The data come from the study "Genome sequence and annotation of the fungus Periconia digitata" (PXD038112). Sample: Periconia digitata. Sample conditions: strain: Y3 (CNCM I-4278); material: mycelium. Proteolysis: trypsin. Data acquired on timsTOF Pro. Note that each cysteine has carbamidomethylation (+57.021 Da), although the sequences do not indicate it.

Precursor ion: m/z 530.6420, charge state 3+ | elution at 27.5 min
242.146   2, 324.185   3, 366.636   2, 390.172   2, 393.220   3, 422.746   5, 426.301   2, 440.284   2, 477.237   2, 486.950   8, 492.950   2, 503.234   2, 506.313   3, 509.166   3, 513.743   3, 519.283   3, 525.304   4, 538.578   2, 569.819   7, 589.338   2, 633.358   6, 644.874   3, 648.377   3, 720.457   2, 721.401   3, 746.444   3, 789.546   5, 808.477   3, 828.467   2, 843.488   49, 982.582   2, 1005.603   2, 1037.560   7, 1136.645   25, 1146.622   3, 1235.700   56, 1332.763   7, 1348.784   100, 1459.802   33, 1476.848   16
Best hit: LQIVVGHPLLQTGSK
ID confidence: very high, 99%
Not ruled out: n/a
Modifications: none
Molecular formula: C72H124N20O20
Theoretical neutral mass: 1588.9301 Da
Precursor error: -16.3 ppm
Explained intensity: 80%
Backbone bonds with an ion: 8 of 14
Termini: one end was not made by the enzyme
Order not shown by the fragments: G6-H7, L10-K15
Ion assignments: 242.146 b2 | 393.220 internal VVGH | 422.746 b8++ | 440.284 internal QIVV | 492.950 y14+++ | 503.234 y5-NH3 | 519.283 y10++ | 633.358 y6 | 746.444 y7 | 843.488 y8 | 1037.560 y10 | 1136.645 y11 | 1235.700 y12 | 1348.784 y13 | 1459.802 y14-NH3 | 1476.848 y14